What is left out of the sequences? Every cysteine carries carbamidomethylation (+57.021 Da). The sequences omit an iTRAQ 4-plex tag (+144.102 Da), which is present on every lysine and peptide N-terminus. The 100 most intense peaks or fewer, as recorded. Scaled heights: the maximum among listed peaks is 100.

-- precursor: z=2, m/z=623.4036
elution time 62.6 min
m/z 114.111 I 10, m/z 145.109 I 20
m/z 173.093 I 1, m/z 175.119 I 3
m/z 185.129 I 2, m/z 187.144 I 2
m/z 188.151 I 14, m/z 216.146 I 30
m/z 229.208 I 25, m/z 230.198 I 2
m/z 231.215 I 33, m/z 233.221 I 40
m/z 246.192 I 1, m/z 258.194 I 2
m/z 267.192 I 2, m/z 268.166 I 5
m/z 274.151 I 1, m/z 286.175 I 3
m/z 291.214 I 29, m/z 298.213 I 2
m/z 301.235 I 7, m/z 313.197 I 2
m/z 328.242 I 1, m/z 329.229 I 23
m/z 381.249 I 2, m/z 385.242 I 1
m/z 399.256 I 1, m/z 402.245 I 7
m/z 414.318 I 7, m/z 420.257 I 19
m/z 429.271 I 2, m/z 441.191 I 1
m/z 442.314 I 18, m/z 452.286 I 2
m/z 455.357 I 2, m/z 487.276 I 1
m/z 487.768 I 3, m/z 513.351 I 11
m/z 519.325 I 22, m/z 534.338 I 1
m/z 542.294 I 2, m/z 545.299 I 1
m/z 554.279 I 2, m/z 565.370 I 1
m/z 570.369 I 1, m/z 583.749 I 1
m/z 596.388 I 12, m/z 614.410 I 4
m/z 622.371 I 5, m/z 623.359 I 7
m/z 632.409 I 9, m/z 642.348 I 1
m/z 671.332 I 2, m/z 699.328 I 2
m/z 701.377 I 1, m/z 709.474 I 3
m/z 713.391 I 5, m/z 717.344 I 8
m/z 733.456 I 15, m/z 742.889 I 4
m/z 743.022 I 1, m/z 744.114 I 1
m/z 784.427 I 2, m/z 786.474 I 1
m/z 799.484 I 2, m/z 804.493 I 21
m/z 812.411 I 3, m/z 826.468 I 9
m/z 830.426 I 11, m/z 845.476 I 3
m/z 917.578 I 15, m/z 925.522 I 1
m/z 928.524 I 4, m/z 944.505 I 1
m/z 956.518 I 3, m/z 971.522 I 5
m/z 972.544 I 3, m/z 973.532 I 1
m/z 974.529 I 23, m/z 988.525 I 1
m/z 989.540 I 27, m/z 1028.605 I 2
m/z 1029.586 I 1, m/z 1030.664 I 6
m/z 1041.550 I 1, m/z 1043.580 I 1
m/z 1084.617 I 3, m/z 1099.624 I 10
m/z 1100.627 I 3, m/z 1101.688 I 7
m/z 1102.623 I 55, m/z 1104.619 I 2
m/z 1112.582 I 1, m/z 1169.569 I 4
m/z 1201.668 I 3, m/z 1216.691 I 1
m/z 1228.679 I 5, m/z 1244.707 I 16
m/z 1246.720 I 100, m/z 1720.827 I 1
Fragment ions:
291.214: y1 +K
420.257: y2 +E
519.325: y3 +V
632.409: y4 +I
733.456: y5 +T
804.493: y6 +A
917.578: y7 +L
1030.664: y8 +I
216.146: b1 +A
329.229: b2 +I
442.314: b3 +L
513.351: b4 +A
402.245: y2-H2O
596.388: b5-H2O
709.474: b6-H2O
188.151: a1
301.235: a2
414.318: a3
268.166: internal LAT-H2O
286.175: internal LAT
298.213: internal ILA
385.242: internal ATIV
399.256: internal ILAT
145.109: cleaved tag
114.111: reporter ion
Putative peptide: AILATIVEK, confident, 99%
Modifications: only the fixed ones
Elemental formula: C52[13C]6H104N12[15N]2O15
Precursor error: -1.7 ppm
Taxon: Neisseria gonorrhoeae

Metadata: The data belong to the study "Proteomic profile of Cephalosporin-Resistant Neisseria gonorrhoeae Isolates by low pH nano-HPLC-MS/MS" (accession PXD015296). Organism: Neisseria gonorrhoeae. Sample details: material: cells; medium: GC agar; time: 20 h growth; extract: whole-cell lysate, tryptic peptides; itraq channels: reference strain ATCC 49226 (114) and three cephalosporin-resistant clinical isolates (115, 116, 117). Protein cleavage by trypsin. The instrument was Q Exactive.